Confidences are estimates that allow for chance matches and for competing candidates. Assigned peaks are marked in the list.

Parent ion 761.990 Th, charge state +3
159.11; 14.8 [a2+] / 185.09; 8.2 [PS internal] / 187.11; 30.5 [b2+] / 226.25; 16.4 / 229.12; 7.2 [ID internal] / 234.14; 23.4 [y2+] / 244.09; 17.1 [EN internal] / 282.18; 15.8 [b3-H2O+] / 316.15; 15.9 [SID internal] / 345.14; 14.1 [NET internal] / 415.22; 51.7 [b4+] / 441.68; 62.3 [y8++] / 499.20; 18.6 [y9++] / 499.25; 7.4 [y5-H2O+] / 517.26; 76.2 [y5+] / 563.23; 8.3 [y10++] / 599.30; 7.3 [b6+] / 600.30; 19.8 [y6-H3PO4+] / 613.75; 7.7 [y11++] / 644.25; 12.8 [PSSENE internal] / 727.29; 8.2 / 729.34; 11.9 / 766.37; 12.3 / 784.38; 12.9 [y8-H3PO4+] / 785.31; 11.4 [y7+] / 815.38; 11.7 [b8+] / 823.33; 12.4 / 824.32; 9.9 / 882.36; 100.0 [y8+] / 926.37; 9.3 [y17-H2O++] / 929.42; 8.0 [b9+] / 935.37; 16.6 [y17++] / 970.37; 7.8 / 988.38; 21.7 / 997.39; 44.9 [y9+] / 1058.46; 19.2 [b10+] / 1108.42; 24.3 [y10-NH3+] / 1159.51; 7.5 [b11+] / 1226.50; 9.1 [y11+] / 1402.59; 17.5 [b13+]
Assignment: VSIDPSSENETQDPST[Phospho]PGESK, fairly high, 95%
Chemical formula: C89H143N24O44P
Monoisotopic mass: 2282.9428 Da
Matched intensity: 88%
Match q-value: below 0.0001
Organism: Arabidopsis thaliana
Precursor neutral mass: 2282.948 Da
Order not fixed by the main ion series: V1-S2, I3-D4, P5-S6, S7-E8, S15-T16, P17-E19, S20-K21

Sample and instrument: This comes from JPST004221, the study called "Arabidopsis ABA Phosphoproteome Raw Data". Taxonomy: Arabidopsis thaliana. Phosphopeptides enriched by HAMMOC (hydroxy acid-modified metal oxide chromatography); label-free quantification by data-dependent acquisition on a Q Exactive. Sample conditions: strain: Col-0; genotype: wild type; material: root; treatment: abscisic acid (ABA); dose: 50 µM; time: 0 min; extract: phosphopeptide enrichment (HAMMOC). The peptides result from digestion with trypsin. The mass spectrometer used was Q Exactive, with HCD as the fragmentation method.